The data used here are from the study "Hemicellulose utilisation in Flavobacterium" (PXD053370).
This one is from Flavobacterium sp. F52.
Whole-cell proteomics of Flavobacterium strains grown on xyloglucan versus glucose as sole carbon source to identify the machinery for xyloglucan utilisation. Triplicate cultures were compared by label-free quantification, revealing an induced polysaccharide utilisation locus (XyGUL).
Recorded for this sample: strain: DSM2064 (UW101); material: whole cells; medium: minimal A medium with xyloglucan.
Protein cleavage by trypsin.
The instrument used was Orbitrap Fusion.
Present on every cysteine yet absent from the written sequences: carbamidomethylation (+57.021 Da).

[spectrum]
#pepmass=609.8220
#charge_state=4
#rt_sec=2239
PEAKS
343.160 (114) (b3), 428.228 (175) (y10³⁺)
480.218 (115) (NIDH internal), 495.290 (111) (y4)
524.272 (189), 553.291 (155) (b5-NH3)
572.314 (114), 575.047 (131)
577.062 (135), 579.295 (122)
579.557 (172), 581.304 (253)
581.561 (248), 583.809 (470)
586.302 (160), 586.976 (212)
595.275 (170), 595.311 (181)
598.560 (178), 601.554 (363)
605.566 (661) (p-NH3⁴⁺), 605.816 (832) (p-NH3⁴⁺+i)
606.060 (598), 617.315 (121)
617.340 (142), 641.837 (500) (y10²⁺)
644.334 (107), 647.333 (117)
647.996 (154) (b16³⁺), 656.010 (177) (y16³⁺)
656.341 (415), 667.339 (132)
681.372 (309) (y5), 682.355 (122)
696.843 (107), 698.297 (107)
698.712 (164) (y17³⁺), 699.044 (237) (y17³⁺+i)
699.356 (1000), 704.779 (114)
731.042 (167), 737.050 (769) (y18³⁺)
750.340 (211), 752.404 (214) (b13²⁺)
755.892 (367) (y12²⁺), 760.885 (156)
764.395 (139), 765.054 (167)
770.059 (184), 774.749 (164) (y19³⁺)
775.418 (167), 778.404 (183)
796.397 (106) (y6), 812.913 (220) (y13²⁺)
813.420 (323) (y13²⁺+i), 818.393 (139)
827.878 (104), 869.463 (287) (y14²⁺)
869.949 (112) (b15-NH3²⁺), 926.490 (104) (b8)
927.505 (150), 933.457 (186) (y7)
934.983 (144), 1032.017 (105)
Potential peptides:
- NIDKVEINIDHVIHDWGYKK 0.99
Precursor error: -0.3 ppm | Bond coverage: 12 of 19 | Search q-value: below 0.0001 | Observed mass: 2435.259 Da